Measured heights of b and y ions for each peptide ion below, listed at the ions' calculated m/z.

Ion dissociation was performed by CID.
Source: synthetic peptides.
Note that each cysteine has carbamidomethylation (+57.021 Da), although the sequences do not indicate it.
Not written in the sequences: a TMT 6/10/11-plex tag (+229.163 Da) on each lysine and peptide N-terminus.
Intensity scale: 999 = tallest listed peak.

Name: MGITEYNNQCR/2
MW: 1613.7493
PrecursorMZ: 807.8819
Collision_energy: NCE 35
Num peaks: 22
335.150 40 y2
361.211 340 b1
418.232 549 b2
427.682 40 y6²⁺
463.208 60 y3
492.204 10 y7²⁺
531.316 639 b3
542.727 40 y8²⁺
577.251 130 y4
632.364 410 b4
691.294 230 y5
761.406 969 b5
854.357 929 y6
924.470 360 b6
983.400 310 y7
1038.513 300 b7
1084.448 999 y8
1152.556 190 b8
1197.532 150 y9
1254.553 829 y10
1280.614 220 b9
1440.645 190 b10

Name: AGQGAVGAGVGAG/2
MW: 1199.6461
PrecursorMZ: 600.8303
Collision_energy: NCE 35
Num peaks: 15
204.098 83 y3
301.207 167 b1
303.166 167 y4
360.188 333 y5
431.225 83 y6
486.287 250 b3
488.246 832 y7
543.309 167 b4
614.346 416 b5
713.414 999 b6
770.436 167 b7
841.473 832 b8
898.494 500 b9
900.453 83 y12
997.563 333 b10

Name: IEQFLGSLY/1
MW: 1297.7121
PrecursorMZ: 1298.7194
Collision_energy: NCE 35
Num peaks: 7
472.297 174 b2
600.355 349 b3
747.424 662 b4
860.508 779 b5
917.529 558 b6
1004.561 999 b7
1117.646 848 b8

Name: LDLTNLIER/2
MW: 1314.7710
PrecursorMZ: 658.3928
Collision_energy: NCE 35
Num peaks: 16
304.162 20 y2
343.254 110 b1
417.246 30 y3
429.756 30 y7²⁺
458.281 809 b2
530.330 50 y4
571.365 140 b3
644.373 70 y5
672.413 70 b4
745.420 140 y6
786.456 440 b5
858.504 999 y7
899.540 490 b6
973.531 410 y8
1012.624 290 b7
1141.667 410 b8

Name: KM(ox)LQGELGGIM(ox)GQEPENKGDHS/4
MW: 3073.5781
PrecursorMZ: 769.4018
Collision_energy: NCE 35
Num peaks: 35
415.157 83 y4
443.733 83 y6²⁺
488.307 166 b4²⁺
556.780 999 y8²⁺
581.339 333 b6²⁺
581.944 83 y14³⁺
587.428 83 b1
600.951 83 y15³⁺
621.302 166 y9²⁺
637.881 333 b7²⁺
638.646 166 y16³⁺
666.391 333 b8²⁺
681.660 166 y17³⁺
694.902 749 b9²⁺
700.667 83 y18³⁺
713.842 250 y11²⁺
734.464 666 b2
743.353 833 y19³⁺
751.444 749 b10²⁺
787.359 83 y12²⁺
824.962 333 b11²⁺
830.060 83 y21³⁺
853.473 166 b12²⁺
872.412 166 y14²⁺
886.458 166 y6
887.483 166 b18³⁺
906.490 83 b19³⁺
917.502 333 b13²⁺
944.833 166 b20³⁺
957.465 83 y16²⁺
982.023 583 b14²⁺
1050.497 83 y18²⁺
1095.071 83 b16²⁺
1112.553 500 y8
1114.526 166 y19²⁺

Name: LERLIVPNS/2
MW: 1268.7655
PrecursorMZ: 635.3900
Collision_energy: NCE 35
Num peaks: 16
220.093 30 y2
317.146 400 y3
343.254 50 b1
371.245 70 b4²⁺
416.214 80 y4
427.787 320 b5²⁺
472.297 110 b2
477.321 609 b6²⁺
525.847 210 b7²⁺
582.869 529 b8²⁺
628.398 40 b3
741.482 40 b4
798.483 80 y7
854.566 250 b5
927.526 90 y8
953.635 999 b6